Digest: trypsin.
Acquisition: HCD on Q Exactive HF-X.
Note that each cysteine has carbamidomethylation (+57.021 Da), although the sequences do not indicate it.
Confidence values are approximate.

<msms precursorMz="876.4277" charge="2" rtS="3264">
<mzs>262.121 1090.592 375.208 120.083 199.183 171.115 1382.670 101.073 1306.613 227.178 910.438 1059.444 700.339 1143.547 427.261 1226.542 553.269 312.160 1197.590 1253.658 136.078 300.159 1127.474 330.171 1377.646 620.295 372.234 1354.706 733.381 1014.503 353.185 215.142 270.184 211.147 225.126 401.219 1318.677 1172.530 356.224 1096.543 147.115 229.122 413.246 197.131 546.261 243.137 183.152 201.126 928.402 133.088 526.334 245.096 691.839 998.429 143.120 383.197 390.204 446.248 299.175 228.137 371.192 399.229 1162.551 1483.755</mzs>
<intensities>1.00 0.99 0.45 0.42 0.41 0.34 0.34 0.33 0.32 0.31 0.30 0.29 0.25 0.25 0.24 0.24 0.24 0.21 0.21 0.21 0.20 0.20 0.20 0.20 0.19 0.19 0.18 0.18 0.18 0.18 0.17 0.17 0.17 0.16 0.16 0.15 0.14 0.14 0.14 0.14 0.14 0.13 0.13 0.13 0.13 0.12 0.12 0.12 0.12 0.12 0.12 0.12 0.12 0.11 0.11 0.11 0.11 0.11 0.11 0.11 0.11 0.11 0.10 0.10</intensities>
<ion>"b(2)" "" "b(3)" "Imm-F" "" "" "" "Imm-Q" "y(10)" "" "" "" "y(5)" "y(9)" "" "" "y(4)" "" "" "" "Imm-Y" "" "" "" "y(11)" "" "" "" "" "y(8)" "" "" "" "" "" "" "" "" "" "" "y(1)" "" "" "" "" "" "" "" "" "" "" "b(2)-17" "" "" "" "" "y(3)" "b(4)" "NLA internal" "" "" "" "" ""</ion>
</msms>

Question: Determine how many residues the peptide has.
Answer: Length: 14 residues.

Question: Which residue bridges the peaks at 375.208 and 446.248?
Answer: Gap of 71.040 observed, consistent with residue mass 71.037 for alanine (A).

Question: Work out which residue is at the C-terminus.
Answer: K (lysine).

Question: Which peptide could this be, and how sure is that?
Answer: FNLAYETNVFYQDK, probability 0.99
Likely also present: VAVETYPFILSEEQK (2+), giving b(2) 171.115, b(3) 270.184, b(4) 399.229, y(5) 620.295, y(6) 733.381, y(9) 1090.592, y(10) 1253.658, y(11) 1354.706, y(12) 1483.755